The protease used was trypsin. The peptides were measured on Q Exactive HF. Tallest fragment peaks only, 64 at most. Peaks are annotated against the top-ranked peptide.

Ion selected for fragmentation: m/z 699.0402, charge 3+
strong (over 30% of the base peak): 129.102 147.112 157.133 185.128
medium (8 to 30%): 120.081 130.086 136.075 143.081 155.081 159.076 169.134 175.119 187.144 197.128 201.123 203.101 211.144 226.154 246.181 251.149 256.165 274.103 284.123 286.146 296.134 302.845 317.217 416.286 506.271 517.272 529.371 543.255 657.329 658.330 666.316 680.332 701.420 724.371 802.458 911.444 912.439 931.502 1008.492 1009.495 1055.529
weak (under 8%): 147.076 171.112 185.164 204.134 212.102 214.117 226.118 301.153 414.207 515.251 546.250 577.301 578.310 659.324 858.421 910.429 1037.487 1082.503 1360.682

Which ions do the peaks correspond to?
129.10 [y1-H2O]; 185.13 [b2]; 157.13 [a2]; 147.11 [y1]; 256.17 [b3]; 317.22 [y3]; 130.09 [y1-NH3]; 246.18 [y2]; 416.29 [y4]; 296.13 [GTH internal]; 274.10 [TGD internal]; 802.46 [y8]; 529.37 [y5]; 931.50 [y9]; 701.42 [y7]; 214.12 [AAA internal]; 1360.68 [y13]

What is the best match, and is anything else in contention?
#1 LAAAGTHIDADKETGDIVAVK, probability 99%

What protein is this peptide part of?
glutaminase (ALT_4163, A0AAN4PHH8, Aspergillus lentulus), residues 210 to 230; number of other genes with the same peptide: 1.